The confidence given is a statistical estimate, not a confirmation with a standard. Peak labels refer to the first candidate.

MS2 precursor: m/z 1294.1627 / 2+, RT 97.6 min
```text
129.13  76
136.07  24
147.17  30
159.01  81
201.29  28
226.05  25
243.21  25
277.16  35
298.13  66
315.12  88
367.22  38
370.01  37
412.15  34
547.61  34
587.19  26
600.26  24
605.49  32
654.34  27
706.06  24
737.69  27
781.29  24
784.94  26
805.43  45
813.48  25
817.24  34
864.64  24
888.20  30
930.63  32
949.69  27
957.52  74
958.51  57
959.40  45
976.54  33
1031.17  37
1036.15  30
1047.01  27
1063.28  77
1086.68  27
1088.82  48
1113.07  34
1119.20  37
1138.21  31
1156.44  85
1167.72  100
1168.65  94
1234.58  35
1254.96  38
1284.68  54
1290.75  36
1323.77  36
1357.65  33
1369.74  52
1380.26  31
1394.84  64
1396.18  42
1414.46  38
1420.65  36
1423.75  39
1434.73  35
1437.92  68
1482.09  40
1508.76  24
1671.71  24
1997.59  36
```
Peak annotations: 547.61 [y(5)] | 957.52 [y(9)] | 1167.72 [y(11)] | 1394.84 [y(13)] | 1508.76 [y(14)] | 1063.28 [y(19)^2] | 1156.44 [y(20)^2] | 277.16 [b(2)] | 1420.65 [b(11)] | 864.64 [b(14)^2] | 159.01 [imm(W)] | 958.51 [y(9) M+1]
Suggested sequence: FEWKPDFENNLPLPLAESTIAR
Confidence: 90%
Could also be: none
Modifications: none; Matched intensity: 26%; Backbone bonds with an ion: 8 of 21; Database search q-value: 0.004; Precursor neutral mass: 2586.311 Da

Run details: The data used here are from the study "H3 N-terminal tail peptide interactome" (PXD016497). This one is from Xenopus laevis. Experimental condition: material: egg extract; extract: biotinylated H3.3 N-terminal tail peptide pull-down, streptavidin beads. Proteins were cut into peptides with trypsin. Which instrument and fragmentation? Orbitrap Fusion and HCD. MS2 resolution: low (0.5 m/z tolerance).